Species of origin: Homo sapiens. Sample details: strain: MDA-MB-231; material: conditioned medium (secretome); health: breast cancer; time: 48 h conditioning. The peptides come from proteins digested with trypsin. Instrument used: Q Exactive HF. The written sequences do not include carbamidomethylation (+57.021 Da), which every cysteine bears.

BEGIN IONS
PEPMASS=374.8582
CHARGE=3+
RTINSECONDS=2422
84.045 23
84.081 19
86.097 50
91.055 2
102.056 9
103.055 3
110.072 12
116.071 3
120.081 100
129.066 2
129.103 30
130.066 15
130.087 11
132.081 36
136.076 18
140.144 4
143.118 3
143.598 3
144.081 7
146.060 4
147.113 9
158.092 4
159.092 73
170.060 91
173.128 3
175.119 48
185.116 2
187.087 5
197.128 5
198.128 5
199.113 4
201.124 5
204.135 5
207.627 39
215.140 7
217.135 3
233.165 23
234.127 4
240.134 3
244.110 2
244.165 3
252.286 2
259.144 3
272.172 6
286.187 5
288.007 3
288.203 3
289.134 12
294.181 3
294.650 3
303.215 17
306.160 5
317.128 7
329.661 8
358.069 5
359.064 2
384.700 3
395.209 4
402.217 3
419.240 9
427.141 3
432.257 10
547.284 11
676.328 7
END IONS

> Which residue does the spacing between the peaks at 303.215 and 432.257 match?
The difference is 129.042, which corresponds to glutamate (E), residue mass 129.043.

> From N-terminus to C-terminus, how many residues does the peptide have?
Number of residues: 8.

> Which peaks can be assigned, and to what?
y1+ +R at 175.119; y2+ +K at 303.215; y3+ +E at 432.257; y4+ +D at 547.284; y5+ +E at 676.328; y6++ +L at 395.209; y1-NH3+ at 158.092; y2-NH3+ at 286.187; y2-NH3++ at 143.598; y3-H2O++ at 207.627; y5-H2O++ at 329.661; a2+ at 306.160; immonium E-H2O at 84.045; immonium K-NH3 at 84.081; immonium L/I at 86.097; immonium E at 102.056; immonium F at 120.081; immonium W at 159.092

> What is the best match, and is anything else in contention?
WFLEDEKR
Conf.: 0.99
Runners-up: none close

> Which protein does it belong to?
Transcobalamin-2 (TCN2, P20062), residues 133 to 140.

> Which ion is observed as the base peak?
The m/z 120.081 peak is immonium F, meaning the immonium ion of phenylalanine.

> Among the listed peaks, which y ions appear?
y1, y2, y3, y4, y5 and y6.